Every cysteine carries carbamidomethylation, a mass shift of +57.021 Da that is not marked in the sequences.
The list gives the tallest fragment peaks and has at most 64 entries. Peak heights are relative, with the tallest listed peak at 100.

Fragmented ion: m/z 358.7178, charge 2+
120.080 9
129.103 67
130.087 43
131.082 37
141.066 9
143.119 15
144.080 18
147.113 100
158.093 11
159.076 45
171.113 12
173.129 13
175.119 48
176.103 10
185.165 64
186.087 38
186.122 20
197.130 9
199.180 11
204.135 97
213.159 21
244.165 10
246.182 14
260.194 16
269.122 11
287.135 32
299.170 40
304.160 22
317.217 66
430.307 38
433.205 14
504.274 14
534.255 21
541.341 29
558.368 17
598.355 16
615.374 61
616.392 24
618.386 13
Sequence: TGQLLGK
Confidence: 99%
Molecular formula: C31H57N9O10; Theoretical neutral mass: 715.4228 Da; Cleavages seen: 6 of 6; Source protein: Cell surface glycoprotein MUC18 (Mcam, Q9EPF2); Organism: Rattus norvegicus; Residues whose order the peaks leave open: none
Interpreted peaks: 147.113 (y1+), 204.135 (y2+), 129.103 (y1-H2O+), 317.217 (y3+), 615.374 (y6+), 159.076 (b2+), 130.087 (y1-NH3+), 299.170 (GQL internal), 186.087 (GQ internal), 430.307 (y4+), 131.082 (a2+), 287.135 (b3+), 541.341 (y5-NH3+), 186.122 (y2-H2O+), 558.368 (y5+), 598.355 (y6-NH3+), 143.119 (LG-CO internal), 171.113 (LG internal), 158.093 (GQ-CO internal), 269.122 (b3-H2O+), 141.066 (b2-H2O+)

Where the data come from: Biological source: Rattus norvegicus. Conditions of this sample: material: neonatal cardiomyocyte and sympathetic neuron co-culture cells; treatment: co-culture with sympathetic stellate neurons. Protein cleavage by trypsin. The instrument was Q Exactive.